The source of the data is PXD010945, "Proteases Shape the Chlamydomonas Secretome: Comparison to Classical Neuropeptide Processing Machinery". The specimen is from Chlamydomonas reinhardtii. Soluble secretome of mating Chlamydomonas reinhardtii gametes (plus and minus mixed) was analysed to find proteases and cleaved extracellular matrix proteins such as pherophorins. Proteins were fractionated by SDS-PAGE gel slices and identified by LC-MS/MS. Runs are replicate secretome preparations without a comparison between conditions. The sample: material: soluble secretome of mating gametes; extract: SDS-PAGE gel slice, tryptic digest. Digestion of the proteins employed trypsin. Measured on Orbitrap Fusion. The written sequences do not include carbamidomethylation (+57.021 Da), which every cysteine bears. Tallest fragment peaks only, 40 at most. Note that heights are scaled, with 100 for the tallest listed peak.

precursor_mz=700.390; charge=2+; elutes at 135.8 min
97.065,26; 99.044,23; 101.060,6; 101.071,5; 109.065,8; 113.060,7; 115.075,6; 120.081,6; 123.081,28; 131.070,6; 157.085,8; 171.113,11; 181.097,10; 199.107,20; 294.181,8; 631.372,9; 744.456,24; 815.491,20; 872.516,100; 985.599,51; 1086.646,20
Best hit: TDPTLGALLETLR (90%)
Modified residues: none; Molecular formula: C61H106N16O21; Matched intensity: 65%; Bonds covered: 6 of 12; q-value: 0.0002; Protein's organism: Chlamydomonas reinhardtii; Precursor neutral mass: 1398.765 Da; Order taken from the database: T1-P3, L9-R13
What each peak is: LG internal 171.113, PT-H2O internal 181.097, PT internal 199.107, y5 631.372, y6 744.456, y7 815.491, y8 872.516, y9 985.599, y10 1086.646